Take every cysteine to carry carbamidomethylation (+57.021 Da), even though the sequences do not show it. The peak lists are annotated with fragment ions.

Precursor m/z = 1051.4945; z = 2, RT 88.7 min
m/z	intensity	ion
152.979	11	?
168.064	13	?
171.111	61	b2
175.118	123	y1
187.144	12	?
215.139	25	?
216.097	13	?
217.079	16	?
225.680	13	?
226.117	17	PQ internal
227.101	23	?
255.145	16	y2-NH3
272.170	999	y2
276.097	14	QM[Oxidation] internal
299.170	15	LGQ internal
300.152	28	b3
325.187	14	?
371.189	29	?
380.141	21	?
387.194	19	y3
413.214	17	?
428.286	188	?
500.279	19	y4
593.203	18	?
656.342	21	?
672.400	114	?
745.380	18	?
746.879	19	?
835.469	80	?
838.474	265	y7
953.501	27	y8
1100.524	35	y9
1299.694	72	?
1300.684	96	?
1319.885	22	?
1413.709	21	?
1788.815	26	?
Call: GLELGQM[Oxidation]QEM[Oxidation]DPQIIDPR
Posterior probability: 0.99
PTMs: oxidation on M7 and oxidation on M10 | Molecular formula: C87H144N24O32S2 | Monoisotopic mass: 2100.9820 Da | Mass error: -3.6 ppm | Bond coverage: 9 of 17 | Precursor neutral mass: 2100.974 Da

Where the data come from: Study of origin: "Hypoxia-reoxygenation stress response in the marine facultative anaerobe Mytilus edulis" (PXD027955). The sample derives from Mytilus edulis. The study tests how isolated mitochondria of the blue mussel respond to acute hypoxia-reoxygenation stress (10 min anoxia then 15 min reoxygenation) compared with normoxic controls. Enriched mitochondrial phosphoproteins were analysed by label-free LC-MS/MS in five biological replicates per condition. Digestion protease: trypsin. Mass spectrometer used: Q Exactive.